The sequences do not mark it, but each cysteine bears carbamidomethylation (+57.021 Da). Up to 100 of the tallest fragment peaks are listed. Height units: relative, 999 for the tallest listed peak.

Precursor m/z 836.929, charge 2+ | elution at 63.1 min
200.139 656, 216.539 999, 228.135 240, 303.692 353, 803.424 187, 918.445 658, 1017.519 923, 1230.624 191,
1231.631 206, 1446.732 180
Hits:
#1 NLSQNVVDTTDLTPR	fairly high, 90%
Mods: none
Elemental formula: C69H117N21O27
Calculated monoisotopic mass: 1671.8428 Da
Matched intensity: 67%
Protein match: Nucleotide-binding protein SMU_1306c (SMU_1306c, Q8DTM7)
Residues: 135-149
Observed mass: 1671.843 Da
Explained peaks:
m/z 1017.519: y9
m/z 918.445: y8
m/z 200.139: a2
m/z 228.135: b2
m/z 1231.631: y11 isotope
m/z 1230.624: y11
m/z 803.424: y7

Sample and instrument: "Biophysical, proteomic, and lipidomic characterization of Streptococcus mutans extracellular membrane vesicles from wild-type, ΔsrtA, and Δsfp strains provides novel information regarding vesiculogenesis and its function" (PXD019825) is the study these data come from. This sample is of Streptococcus mutans serotype C origin. Conditions of this sample: material: cytoplasmic membrane; medium: Terleckyj defined medium; genotype: sfp deletion. Peptides were generated by digestion with trypsin. Tandem mass spectra were obtained on Q Exactive HF.